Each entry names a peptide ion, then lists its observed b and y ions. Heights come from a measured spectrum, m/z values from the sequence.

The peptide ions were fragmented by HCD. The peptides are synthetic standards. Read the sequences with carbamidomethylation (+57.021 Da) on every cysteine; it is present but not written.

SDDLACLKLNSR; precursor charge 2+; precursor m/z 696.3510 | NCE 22
175.119 [6%] y1
262.151 [6%] y2
318.093 [23%] b3
376.194 [16%] y3
431.177 [13%] b4
445.747 [15%] y7++
481.266 [22%] y8++
489.278 [31%] y4
502.214 [20%] b5
537.808 [80%] y9++
595.322 [100%] y10++
617.373 [28%] y5
652.835 [7%] y11++
662.245 [14%] b6
730.457 [25%] y6
775.329 [18%] b7
890.488 [44%] y7
903.424 [7%] b8
961.525 [33%] y8
1016.508 [8%] b9
1130.551 [4%] b10

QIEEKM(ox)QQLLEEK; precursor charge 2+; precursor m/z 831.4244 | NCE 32
147.113 [58%] y1
242.150 [47%] b2
276.155 [100%] y2
371.193 [26%] b3
388.186 [13%] b6++
405.198 [80%] y3
452.216 [8%] b7++
500.235 [14%] b4
516.245 [6%] b8++
518.282 [78%] y4
572.787 [7%] b9++
581.810 [23%] y9++
628.330 [13%] b5
629.329 [6%] b10++
631.366 [44%] y5
646.332 [18%] y10++
710.853 [26%] y11++
759.425 [25%] y6
767.395 [18%] y12++
775.365 [6%] b6
887.483 [36%] y7
903.424 [14%] b7
1031.483 [9%] b8
1034.519 [50%] y8
1144.567 [12%] b9
1162.614 [26%] y9
1257.651 [6%] b10
1291.656 [26%] y10
1420.699 [44%] y11

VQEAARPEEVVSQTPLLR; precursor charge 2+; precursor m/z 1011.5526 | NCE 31
175.119 [69%] y1
228.134 [24%] b2
288.203 [3%] y2
357.177 [18%] b3
428.214 [12%] b4
498.340 [20%] y4
599.388 [6%] y5
655.352 [48%] b6
797.949 [7%] y14++
811.413 [5%] b15++
814.478 [19%] y7
833.468 [80%] y15++
881.448 [24%] b8
897.989 [8%] y16++
913.547 [9%] y8
1109.559 [12%] b10
1141.658 [30%] y10
1208.627 [19%] b11
1295.659 [5%] b12
1367.753 [100%] y12
1423.718 [10%] b13
1524.765 [27%] b14
1847.986 [20%] b17

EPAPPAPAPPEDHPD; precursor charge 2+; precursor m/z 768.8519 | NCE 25
227.103 [1%] b2
231.098 [6%] y2
298.140 [2%] b3
368.156 [1%] y3
395.193 [4%] b4
483.183 [1%] y4
487.714 [1%] y9++
563.282 [4%] b6
571.759 [1%] y11++
620.286 [100%] y12++
653.807 [4%] b13++
655.804 [10%] y13++
704.331 [1%] y14++
709.279 [1%] y6
731.372 [1%] b8
806.332 [19%] y7
877.369 [2%] y8
974.421 [48%] y9
1045.458 [2%] y10
1142.511 [10%] y11
1169.547 [1%] b12
1239.564 [4%] y12
1306.606 [2%] b13
1310.601 [1%] y13

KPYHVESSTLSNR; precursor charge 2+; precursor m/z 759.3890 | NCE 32
175.119 [11%] y1
226.155 [17%] b2
289.162 [3%] y2
376.194 [7%] y3
389.218 [25%] b3
489.278 [4%] y4
526.277 [27%] b4
565.283 [90%] y10++
590.326 [6%] y5
625.346 [21%] b5
646.815 [30%] y11++
677.358 [11%] y6
695.341 [80%] y12++
754.388 [6%] b6
764.390 [41%] y7
841.420 [3%] b7
893.432 [100%] y8
928.452 [2%] b8
992.501 [99%] y9
1029.500 [3%] b9
1129.560 [84%] y10
1142.584 [4%] b10
1292.623 [41%] y11
1343.659 [2%] b12
1389.676 [29%] y12

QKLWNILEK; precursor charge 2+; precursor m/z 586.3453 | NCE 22
147.113 [24%] y1
257.161 [13%] b2
276.155 [19%] y2
370.245 [28%] b3
389.239 [20%] y3
458.269 [4%] y7++
502.324 [10%] y4
513.293 [4%] b8++
522.316 [19%] y8++
556.324 [6%] b4
616.366 [40%] y5
783.451 [4%] b6
802.446 [57%] y6
896.535 [5%] b7
915.530 [100%] y7
1025.578 [8%] b8

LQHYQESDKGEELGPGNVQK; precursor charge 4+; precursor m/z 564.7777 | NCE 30
147.113 [9%] y1
242.150 [4%] b2
275.171 [6%] y2
321.682 [59%] y6++
335.669 [2%] b5++
350.193 [15%] y7++
374.240 [3%] y3
379.209 [7%] b3
400.190 [5%] b6++
482.216 [5%] b12+++
488.283 [6%] y4
535.777 [2%] y10++
538.918 [3%] b14+++
542.272 [5%] b4
545.304 [25%] y5
564.288 [100%] y11++
565.267 [82%] b9++
593.778 [2%] b10++
642.357 [39%] y6
658.299 [10%] b11++
670.331 [7%] b5
699.378 [29%] y7
722.821 [44%] b12++
779.363 [5%] b13++
793.886 [5%] y15++
799.373 [10%] b6
807.873 [10%] b14++
886.405 [4%] b7
1001.432 [5%] b8

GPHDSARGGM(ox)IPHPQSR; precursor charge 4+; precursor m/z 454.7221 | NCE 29
155.081 [10%] b2
175.119 [4%] y1
244.135 [45%] y4++
262.151 [4%] y2
292.140 [6%] b3
361.191 [3%] y6++
390.210 [8%] y3
407.167 [4%] b4
443.875 [4%] b13+++
470.574 [16%] y13+++
487.262 [55%] y4
491.712 [11%] b10++
508.916 [43%] y14+++
548.254 [19%] b11++
554.602 [100%] y15+++
596.780 [4%] b12++
665.309 [7%] b13++
721.374 [5%] y6

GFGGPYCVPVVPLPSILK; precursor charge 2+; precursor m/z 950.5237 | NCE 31
147.113 [9%] y1
260.197 [10%] y2
319.140 [3%] b4
373.281 [2%] y3
416.193 [3%] b5
460.313 [3%] y4
557.366 [63%] y5
579.256 [8%] b6
670.450 [3%] y6
739.287 [6%] b7
767.503 [74%] y7
791.457 [3%] y14++
838.355 [11%] b8
866.571 [11%] y8
1034.476 [5%] b10
1062.692 [100%] y10
1133.545 [6%] b11
1161.760 [12%] y11
1321.791 [6%] y12
1343.682 [3%] b13
1484.854 [2%] y13

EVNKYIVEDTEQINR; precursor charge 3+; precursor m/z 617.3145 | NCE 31
175.119 [32%] y1
229.118 [15%] b2
289.162 [40%] y2
402.246 [77%] y3
471.256 [12%] b4
530.305 [100%] y4
608.812 [15%] y10++
634.320 [14%] b5
659.347 [55%] y5
747.404 [33%] b6
760.395 [56%] y6
846.472 [11%] b7
875.422 [64%] y7
1004.464 [69%] y8
1103.533 [16%] y9

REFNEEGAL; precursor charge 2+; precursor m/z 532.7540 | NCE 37
132.102 [66%] y1
203.139 [17%] y2
274.135 [2%] b4++
286.151 [10%] b2
338.656 [4%] b5++
403.177 [2%] b6++
433.219 [11%] b3
547.262 [28%] b4
632.289 [3%] y6
676.305 [65%] b5
805.348 [31%] b6
862.369 [100%] b7
933.406 [24%] b8

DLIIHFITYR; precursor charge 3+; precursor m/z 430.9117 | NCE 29
175.119 [6%] y1
229.118 [14%] b2
338.182 [4%] y2
342.202 [1%] b3
418.724 [100%] y6++
439.230 [17%] y3
475.266 [18%] y7++
531.808 [13%] y8++
552.314 [29%] y4
588.350 [1%] y9++
592.345 [1%] b5
699.382 [74%] y5
836.441 [28%] y6
949.525 [2%] y7

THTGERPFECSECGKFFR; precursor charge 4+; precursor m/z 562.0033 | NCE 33
175.119 [20%] y1
239.114 [100%] b2
299.179 [3%] y4++
322.187 [15%] y2
327.690 [7%] y5++
340.162 [10%] b3
341.667 [2%] b6++
407.705 [27%] y6++
463.728 [6%] b8++
469.256 [56%] y3
472.226 [3%] y7++
515.742 [6%] y8++
521.896 [2%] y12+++
526.226 [2%] b5
528.249 [6%] b9++
573.929 [3%] y13+++
595.758 [9%] y9++
597.351 [13%] y4
608.264 [5%] b10++
635.951 [32%] y15+++
651.780 [6%] b11++
654.372 [49%] y5
660.279 [3%] y10++
669.633 [90%] y16+++
715.319 [2%] y17+++
782.340 [8%] y12++
814.403 [35%] y6
860.390 [3%] y13++
943.445 [10%] y7
953.422 [5%] y15++
1030.477 [11%] y8
1190.508 [4%] y9